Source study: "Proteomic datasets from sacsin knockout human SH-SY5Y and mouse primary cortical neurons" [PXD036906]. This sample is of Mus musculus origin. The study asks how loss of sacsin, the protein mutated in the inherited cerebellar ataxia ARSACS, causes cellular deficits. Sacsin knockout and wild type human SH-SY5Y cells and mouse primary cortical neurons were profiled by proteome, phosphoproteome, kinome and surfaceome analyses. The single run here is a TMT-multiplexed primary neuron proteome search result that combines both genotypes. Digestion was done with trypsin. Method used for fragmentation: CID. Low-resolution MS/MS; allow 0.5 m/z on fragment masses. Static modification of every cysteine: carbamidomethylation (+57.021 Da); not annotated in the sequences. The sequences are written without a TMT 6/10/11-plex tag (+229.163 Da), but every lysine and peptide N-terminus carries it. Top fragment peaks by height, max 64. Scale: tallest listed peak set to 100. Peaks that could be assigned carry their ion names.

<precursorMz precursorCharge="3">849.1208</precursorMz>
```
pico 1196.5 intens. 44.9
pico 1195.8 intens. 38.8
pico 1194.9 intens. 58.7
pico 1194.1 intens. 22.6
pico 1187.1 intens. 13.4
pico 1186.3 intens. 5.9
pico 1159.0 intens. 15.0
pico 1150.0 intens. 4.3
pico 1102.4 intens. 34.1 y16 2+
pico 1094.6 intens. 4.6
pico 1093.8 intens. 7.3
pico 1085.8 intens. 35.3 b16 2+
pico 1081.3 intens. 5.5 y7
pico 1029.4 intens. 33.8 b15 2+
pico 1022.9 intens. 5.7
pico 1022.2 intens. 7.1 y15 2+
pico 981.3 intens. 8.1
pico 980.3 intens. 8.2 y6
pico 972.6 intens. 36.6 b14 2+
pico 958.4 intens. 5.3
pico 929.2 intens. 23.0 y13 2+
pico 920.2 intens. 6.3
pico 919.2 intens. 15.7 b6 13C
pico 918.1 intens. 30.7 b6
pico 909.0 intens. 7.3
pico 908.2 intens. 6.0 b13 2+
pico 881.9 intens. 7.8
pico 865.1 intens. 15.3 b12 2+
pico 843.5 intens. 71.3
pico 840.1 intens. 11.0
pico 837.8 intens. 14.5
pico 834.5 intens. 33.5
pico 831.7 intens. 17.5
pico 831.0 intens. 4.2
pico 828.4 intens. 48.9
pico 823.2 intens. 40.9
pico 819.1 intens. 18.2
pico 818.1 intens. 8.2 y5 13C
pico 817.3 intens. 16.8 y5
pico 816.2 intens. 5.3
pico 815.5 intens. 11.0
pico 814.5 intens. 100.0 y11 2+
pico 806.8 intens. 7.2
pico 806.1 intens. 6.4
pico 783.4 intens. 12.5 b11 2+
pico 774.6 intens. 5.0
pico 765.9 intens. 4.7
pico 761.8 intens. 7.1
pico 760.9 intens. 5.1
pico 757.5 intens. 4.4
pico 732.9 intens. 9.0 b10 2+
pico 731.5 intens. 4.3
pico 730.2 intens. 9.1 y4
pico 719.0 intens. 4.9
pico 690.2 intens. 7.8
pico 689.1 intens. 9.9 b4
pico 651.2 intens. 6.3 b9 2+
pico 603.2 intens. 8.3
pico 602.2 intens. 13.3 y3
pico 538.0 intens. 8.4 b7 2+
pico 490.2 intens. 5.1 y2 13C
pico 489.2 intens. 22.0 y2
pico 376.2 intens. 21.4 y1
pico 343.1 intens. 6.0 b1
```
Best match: LCGENDRLNYTYSQLLK (99%)
PTMs: only the fixed ones | Elemental formula: C106[13C]8H183N27[15N]2O34S | Theoretical neutral mass: 2544.3412 Da | Mass error: -0.2 ppm | Intensity explained: 46% | Cleavages seen: 13 of 16 | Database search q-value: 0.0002